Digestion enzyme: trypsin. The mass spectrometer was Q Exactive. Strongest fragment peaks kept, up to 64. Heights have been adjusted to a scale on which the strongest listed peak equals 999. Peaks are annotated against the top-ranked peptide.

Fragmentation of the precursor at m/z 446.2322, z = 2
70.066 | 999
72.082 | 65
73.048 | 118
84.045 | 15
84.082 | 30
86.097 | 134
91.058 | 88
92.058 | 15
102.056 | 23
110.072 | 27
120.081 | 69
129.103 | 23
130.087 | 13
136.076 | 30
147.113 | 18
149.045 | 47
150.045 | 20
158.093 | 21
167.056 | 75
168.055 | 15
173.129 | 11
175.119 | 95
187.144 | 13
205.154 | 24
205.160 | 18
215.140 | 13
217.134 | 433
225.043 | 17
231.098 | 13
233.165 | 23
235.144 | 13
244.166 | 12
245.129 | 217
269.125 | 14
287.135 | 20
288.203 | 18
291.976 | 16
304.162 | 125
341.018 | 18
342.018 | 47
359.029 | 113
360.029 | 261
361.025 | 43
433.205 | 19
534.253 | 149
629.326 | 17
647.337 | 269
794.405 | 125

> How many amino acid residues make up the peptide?
7 residues long.

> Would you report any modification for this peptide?
No, none to report.

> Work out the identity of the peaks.
y1 +R (175.119), y2 +E (304.162), y3 +E (433.205), y4 +T (534.253), y5 +I (647.337), y6 +F (794.405), b2 +PF (245.129), y1-17 (158.093), y2-17 (287.135), y5-18 (629.326), a2 (217.134), int IT-28 (187.144), int IT (215.140), int TE (231.098), Imm-P (70.066), Imm-E-18 (84.045), Imm-L/I (86.097), Imm-E (102.056), Imm-F (120.081)

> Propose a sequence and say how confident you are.
PFITEER
Confidence: 99%
Lower-ranked matches: none

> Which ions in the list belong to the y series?
y1, y2, y3, y4, y5 and y6.

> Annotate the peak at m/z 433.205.
Identity of m/z 433.205: y3 - the last 3 residues (EER), charge 1+.

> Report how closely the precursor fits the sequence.
Referenced to the computed m/z of 446.2322, the error is +0.1 ppm.